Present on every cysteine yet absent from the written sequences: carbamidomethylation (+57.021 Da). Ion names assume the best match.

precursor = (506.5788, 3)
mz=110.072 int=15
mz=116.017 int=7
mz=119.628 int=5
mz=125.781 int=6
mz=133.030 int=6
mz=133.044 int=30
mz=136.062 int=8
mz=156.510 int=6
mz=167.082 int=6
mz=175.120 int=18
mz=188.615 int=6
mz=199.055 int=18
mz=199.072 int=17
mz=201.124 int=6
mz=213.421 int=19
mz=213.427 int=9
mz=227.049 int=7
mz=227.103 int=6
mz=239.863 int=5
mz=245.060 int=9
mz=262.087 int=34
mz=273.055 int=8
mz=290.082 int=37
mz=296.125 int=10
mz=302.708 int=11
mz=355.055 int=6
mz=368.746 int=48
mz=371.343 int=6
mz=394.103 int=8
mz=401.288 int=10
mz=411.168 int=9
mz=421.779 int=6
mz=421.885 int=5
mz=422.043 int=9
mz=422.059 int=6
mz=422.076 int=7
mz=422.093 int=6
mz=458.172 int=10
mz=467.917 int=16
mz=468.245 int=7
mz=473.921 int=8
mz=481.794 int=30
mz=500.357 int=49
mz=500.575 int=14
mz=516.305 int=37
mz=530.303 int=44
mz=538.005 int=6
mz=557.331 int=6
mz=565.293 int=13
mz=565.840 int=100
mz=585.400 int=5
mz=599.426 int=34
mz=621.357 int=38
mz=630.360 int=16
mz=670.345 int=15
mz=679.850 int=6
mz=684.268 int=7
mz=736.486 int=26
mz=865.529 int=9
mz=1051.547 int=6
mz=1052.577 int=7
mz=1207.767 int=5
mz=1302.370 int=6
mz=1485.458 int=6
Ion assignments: 175.120: y1 +R | 401.288: y3 +LL | 500.357: y4 +V | 599.426: y5 +V | 736.486: y6 +H | 368.746: y6^2 | 865.529: y7 +E | 481.794: y8^2 +P | 565.293: y9^2 +S(ph) | 290.082: b2 +CE | 516.305: y9-98^2 | 565.840: y10-98^2 | 630.360: y11-98^2 | 670.345: y11-18^2 | 458.172: b4-98 | 684.268: b6-98 | 411.168: b7-98^2 | 133.044: a1 | 262.087: a2 | 473.921: precursor-98^3 | 500.575: precursor-18^3 | 227.103: int PE | 394.103: int S(ph)PE | 110.072: imm(H)
Candidate: CEVS(ph)PEHVVLLR, probability 99%
PTMs: phosphorylation on S4; Chemical formula: C62H105N18O22PS; Theoretical neutral mass: 1516.7109 Da; Precursor error: +2.4 ppm; Explained intensity: 60%; Bonds covered: 9 of 11; From protein: Protein cordon-bleu (COBL, O75128); Protein positions: 188-199; Observed mass: 1516.715 Da

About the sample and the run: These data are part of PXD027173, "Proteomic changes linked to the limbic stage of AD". Derived from Homo sapiens. Sample conditions: material: brain tissue, perirhinal cortex; clinical group: Alzheimer's disease (Braak stage III-IV); extract: Fe(III)-IMAC phosphopeptide enrichment. Peptides were produced with trypsin as the protease. Instrument = Q Exactive HF; fragmentation = HCD.